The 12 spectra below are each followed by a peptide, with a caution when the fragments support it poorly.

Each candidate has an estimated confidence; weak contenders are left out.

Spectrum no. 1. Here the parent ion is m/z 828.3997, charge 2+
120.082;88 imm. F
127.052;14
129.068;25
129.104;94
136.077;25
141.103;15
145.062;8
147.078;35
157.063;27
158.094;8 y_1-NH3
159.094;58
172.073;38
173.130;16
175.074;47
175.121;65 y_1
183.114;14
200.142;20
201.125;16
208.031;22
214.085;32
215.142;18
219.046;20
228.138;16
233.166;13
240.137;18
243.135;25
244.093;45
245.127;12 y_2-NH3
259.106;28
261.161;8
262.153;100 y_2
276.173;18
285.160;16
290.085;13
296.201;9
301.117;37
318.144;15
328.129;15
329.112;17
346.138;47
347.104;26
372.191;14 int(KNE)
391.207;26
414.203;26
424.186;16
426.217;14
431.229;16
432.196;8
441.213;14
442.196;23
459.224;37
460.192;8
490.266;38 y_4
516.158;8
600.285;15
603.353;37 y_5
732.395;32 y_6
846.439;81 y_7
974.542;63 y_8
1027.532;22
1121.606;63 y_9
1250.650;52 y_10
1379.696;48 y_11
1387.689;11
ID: C[+57.0215]LEEFKNEIVESR selected as M+3
Certainty: 99%
Not ruled out: none in contention

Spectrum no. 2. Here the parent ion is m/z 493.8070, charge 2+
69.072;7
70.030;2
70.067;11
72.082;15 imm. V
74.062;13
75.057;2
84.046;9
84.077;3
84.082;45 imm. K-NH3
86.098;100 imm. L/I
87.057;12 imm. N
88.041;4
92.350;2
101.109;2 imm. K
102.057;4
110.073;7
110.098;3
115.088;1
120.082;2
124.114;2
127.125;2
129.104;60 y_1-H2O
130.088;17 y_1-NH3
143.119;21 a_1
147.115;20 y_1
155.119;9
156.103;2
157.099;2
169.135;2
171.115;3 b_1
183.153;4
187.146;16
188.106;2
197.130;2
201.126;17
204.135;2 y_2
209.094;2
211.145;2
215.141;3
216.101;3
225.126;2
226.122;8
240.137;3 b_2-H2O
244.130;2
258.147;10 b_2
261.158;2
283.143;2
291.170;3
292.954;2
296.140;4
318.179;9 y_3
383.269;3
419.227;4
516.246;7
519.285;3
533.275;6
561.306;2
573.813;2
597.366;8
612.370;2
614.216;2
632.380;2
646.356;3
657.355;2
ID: [+42.0106]-KSVKLANGK
Certainty: 98%
Not ruled out: none in contention

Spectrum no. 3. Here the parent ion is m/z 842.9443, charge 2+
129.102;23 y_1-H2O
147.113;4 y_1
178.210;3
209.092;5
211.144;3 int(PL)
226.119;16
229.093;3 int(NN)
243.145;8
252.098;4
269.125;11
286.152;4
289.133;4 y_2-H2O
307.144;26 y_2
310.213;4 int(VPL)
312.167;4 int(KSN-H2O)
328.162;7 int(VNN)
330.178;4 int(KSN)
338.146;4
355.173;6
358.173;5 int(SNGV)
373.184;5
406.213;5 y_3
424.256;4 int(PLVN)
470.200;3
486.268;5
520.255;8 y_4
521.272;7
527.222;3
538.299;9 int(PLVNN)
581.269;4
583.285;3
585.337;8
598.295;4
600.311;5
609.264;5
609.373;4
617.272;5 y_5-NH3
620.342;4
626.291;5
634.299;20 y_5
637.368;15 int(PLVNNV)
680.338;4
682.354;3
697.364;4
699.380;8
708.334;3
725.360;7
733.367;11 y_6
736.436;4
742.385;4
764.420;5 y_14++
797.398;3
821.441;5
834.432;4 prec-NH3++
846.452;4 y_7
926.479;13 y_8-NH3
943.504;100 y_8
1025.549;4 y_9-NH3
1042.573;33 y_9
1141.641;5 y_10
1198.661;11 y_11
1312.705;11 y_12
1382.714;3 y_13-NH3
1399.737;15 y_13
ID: [+42.0106]-N[+0.9840]KSNGVVPLVNNVC[+57.0215]K
Certainty: 90%
Not ruled out: none in contention

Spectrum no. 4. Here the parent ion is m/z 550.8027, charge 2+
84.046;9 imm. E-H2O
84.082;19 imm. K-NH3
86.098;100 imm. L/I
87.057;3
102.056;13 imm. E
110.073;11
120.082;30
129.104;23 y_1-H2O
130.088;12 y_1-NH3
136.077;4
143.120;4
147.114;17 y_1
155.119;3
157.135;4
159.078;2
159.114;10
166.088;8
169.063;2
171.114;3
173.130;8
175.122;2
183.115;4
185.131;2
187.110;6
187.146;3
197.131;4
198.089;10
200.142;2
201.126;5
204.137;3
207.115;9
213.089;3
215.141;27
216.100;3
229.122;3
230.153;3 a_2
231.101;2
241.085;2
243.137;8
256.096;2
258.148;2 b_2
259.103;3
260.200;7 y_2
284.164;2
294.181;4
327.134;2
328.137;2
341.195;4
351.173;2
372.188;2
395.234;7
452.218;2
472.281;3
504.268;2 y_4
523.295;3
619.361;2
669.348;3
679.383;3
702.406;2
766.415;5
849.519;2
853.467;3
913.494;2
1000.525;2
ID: KEPELN[+0.9840]EIK
Certainty: 85%
Not ruled out: KEPELNEIK selected as M+1 (15%)
The extra dalton could be deamidation or an isotope peak.

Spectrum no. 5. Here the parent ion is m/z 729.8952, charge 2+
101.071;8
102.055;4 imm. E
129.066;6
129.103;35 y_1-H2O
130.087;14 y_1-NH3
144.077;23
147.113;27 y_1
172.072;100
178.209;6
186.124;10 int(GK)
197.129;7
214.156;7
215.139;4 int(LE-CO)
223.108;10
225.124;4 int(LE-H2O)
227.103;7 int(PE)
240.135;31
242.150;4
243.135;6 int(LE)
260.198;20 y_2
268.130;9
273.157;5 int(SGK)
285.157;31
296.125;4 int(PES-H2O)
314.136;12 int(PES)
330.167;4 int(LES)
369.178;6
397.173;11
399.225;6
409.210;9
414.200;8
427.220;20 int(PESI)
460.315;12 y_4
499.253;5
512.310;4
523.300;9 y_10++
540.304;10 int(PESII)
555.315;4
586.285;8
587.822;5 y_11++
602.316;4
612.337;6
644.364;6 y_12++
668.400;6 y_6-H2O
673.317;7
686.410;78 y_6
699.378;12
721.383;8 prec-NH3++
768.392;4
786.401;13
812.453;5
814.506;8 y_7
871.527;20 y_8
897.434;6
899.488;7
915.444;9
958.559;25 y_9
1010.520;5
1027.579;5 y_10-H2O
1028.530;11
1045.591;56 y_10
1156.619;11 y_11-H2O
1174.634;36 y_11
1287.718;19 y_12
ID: [+42.0106]-Q[+0.9840]LESSGKPESIIK
Certainty: 75%
Not ruled out: [+42.0106]-QLESSGKPESIIK selected as M+1 (10%)
The extra dalton could be deamidation or an isotope peak.

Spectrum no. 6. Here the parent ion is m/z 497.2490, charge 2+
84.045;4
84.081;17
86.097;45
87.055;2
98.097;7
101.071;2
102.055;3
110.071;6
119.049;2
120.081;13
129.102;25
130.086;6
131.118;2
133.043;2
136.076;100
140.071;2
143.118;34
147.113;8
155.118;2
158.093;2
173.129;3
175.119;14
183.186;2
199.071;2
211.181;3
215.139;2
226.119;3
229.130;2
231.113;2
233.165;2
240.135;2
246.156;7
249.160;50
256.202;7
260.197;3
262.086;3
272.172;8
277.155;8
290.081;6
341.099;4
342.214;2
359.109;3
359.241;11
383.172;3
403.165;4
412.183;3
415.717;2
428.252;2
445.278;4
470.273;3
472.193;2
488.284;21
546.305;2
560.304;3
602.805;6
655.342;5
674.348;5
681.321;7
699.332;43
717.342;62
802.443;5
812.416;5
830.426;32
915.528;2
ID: no confident match

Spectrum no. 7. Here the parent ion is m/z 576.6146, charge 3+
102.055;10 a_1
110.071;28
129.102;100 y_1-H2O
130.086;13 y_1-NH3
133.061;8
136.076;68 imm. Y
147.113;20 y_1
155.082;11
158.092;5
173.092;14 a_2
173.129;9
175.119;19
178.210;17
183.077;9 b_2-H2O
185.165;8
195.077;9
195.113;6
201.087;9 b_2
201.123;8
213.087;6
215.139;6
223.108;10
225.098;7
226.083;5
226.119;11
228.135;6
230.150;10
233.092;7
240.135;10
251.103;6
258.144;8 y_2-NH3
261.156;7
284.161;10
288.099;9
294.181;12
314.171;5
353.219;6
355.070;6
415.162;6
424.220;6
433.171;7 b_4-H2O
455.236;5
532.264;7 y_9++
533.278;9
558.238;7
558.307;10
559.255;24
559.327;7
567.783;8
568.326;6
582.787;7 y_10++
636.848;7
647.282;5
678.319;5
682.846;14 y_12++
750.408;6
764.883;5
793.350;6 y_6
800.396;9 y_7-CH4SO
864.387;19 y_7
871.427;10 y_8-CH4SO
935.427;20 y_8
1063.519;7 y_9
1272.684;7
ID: EAYSLTKAAEQNM[+15.9949]QK
Certainty: 99%
Not ruled out: none in contention

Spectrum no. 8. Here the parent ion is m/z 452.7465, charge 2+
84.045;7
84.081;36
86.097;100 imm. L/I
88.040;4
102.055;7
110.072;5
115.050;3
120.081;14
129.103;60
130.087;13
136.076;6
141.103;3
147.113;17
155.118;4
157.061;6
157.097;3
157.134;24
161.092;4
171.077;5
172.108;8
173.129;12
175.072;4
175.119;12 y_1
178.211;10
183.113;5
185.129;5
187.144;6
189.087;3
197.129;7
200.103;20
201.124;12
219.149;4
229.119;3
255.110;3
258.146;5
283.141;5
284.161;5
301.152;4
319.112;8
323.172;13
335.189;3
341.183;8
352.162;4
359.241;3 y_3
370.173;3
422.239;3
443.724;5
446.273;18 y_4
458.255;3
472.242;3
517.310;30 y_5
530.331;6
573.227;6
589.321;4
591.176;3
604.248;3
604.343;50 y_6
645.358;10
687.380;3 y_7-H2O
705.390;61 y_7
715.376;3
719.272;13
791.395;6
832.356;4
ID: [+42.0106]-GVTSASIAR selected as M+1
Certainty: 90%
Not ruled out: none in contention

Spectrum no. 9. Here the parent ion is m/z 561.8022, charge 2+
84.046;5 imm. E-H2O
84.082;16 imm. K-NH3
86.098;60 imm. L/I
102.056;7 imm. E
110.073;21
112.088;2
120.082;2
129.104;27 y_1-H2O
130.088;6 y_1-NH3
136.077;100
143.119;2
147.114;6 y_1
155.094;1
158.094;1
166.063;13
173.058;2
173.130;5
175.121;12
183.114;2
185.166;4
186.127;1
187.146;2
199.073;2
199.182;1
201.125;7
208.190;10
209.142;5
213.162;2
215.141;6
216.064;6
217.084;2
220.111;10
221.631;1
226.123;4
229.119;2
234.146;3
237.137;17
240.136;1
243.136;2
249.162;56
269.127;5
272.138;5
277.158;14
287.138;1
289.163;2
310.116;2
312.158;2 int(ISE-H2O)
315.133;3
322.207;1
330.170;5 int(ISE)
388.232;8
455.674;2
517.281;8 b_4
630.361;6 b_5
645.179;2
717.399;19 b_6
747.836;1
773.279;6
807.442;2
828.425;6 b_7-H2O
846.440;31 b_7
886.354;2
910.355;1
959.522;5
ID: KM[+15.9949]QLISEEK selected as M+1
Certainty: 99%
Not ruled out: none in contention

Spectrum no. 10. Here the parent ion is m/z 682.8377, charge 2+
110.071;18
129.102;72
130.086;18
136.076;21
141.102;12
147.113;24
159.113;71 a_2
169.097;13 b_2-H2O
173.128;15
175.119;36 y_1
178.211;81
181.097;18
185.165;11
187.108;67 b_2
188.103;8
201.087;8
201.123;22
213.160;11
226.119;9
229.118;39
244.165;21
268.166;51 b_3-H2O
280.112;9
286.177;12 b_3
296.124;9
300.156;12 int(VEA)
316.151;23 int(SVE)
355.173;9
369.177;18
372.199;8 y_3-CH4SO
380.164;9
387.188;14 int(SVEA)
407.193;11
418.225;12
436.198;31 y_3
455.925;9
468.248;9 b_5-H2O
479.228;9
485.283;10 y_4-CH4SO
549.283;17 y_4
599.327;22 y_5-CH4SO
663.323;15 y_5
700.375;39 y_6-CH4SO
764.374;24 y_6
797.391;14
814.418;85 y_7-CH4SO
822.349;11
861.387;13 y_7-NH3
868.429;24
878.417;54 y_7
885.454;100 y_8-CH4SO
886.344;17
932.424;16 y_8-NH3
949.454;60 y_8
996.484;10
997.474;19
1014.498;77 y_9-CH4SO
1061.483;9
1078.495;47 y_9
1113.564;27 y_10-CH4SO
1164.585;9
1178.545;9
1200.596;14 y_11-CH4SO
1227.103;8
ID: VSVEANTNINM[+15.9949]R selected as M+1
Certainty: 99%
Not ruled out: none in contention

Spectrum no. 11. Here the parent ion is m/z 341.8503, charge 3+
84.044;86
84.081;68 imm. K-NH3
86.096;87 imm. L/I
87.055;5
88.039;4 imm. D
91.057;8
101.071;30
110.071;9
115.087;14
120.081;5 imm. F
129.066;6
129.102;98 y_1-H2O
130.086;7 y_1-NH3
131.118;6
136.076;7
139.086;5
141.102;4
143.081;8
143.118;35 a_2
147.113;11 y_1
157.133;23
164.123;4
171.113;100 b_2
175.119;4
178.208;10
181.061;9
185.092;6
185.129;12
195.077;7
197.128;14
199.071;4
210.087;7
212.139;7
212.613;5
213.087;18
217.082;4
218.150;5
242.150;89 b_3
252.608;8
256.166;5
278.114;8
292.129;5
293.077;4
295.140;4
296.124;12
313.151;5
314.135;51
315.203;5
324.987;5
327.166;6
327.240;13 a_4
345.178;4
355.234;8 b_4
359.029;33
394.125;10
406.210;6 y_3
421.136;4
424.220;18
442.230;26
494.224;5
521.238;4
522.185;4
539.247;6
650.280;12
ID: GLALDFC[+57.0215]VK selected as M+1
Certainty: 99%
Not ruled out: none in contention

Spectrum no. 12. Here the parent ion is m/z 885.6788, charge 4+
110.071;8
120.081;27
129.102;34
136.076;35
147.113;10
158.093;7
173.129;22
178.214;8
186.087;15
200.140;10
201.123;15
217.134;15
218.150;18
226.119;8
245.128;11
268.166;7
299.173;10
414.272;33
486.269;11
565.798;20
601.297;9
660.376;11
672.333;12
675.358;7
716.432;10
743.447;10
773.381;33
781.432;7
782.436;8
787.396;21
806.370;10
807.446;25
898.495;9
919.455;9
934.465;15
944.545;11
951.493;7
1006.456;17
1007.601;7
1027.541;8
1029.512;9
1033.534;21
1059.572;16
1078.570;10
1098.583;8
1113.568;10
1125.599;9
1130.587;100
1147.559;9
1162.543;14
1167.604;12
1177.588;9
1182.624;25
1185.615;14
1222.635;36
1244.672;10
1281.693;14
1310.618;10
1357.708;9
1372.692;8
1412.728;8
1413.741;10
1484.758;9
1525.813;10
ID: no confident match

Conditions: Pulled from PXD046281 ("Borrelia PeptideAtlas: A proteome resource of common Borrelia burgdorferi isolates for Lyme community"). Derived from Borreliella burgdorferi. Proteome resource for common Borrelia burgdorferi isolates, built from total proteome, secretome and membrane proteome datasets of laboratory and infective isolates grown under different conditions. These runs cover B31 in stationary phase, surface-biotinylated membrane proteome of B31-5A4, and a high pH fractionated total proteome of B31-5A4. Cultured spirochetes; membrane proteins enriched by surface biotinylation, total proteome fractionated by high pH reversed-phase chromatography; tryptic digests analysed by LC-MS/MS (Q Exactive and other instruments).